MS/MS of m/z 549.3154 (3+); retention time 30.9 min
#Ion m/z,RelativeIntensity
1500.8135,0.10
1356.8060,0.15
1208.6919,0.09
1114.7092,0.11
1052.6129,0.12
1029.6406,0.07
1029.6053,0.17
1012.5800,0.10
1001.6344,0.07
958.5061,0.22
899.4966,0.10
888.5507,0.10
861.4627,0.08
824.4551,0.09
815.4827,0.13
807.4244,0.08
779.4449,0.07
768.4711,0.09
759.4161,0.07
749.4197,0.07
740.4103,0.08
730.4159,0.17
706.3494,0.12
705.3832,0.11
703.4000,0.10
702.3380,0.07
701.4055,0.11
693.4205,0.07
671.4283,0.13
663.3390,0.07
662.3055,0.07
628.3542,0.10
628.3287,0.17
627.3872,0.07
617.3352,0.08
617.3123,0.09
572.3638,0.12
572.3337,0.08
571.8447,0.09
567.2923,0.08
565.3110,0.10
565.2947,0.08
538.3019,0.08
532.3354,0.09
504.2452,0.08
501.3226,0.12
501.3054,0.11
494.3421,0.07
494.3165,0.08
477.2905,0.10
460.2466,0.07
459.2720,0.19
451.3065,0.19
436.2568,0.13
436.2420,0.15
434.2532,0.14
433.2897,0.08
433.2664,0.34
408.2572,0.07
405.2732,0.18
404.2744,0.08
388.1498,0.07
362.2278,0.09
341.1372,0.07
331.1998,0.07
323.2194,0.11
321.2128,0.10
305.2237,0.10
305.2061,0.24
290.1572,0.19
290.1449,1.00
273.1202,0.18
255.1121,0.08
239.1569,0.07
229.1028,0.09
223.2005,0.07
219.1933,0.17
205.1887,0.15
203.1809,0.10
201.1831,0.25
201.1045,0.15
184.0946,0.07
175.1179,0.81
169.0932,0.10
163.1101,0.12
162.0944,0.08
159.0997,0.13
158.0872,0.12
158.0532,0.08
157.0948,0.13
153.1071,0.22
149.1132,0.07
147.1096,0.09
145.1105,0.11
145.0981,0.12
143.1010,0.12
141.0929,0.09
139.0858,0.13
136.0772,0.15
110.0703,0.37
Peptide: [+304.2054]-QVRPMLLVDDR (0.99)
Elemental formula: C64[13C]7H124N21[15N]O20S
Theoretical neutral mass: 1644.9288 Da
Precursor mass error: -2.7 ppm
Intensity explained: 31%
Cleavages seen: 9 of 10
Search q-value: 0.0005
Protein: Haloacid dehalogenase-like hydrolase domain-containing protein 2 (HDHD2, A0ABI7XPW8)
Protein positions: 87-97
Protein's organism: Felis catus
Neutral mass: 1644.924 Da
Order taken from the database: V8-D9
What each peak is:
* 175.1179 = y1
* 273.1202 = y2-NH3
* 290.1449 = y2
* 388.1498 = y3-NH3
* 405.2732 = a1
* 433.2664 = b1
* 504.2452 = y4
* 532.3354 = b2
* 571.8447 = b7²⁺
* 617.3352 = y5
* 730.4159 = y6
* 768.4711 = b4-NH3
* 861.4627 = y7
* 899.4966 = b5-NH3
* 958.5061 = y8
* 1012.5800 = b6-NH3
* 1029.6053 = b6
* 1356.8060 = b9

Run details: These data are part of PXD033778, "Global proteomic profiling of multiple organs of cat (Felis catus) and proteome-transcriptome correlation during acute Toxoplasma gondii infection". The sample derives from Felis catus. Sample details: time: 7 days post-infection. The digestion used trypsin. Data acquired on TripleTOF 5600.